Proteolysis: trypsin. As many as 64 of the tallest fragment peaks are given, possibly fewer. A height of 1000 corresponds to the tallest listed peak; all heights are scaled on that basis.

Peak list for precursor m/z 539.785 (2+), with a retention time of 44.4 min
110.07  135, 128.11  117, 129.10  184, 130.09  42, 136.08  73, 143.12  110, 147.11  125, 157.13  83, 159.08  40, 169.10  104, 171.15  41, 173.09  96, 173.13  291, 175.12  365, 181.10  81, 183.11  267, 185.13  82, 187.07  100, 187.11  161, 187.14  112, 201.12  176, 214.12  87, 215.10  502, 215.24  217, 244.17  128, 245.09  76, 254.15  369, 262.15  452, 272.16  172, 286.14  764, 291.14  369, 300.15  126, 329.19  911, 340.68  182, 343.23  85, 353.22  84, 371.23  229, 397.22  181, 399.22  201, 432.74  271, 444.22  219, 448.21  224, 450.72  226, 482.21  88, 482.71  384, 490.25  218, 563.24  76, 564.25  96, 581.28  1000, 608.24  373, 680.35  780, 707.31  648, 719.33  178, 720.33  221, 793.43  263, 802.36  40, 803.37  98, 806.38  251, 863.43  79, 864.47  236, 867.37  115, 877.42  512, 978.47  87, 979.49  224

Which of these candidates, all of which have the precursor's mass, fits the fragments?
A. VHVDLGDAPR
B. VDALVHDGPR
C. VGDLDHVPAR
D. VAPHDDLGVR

B, VDALVHDGPR.

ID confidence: very strong, 99%
Matched peaks:
110.07 immonium H
157.13 internal AL-CO
159.08 internal DA-CO
175.12 y1
185.13 internal AL
187.07 internal DA
187.11 a2
215.10 b2
286.14 b3
291.14 y5(2+)
300.15 internal DAL
329.19 y3
340.68 y6(2+)
371.23 a4
397.22 y7(2+)
399.22 b4
432.74 y8(2+)
444.22 y4
490.25 y9(2+)
564.25 y5-NH3
581.28 y5
680.35 y6
793.43 y7
864.47 y8
979.49 y9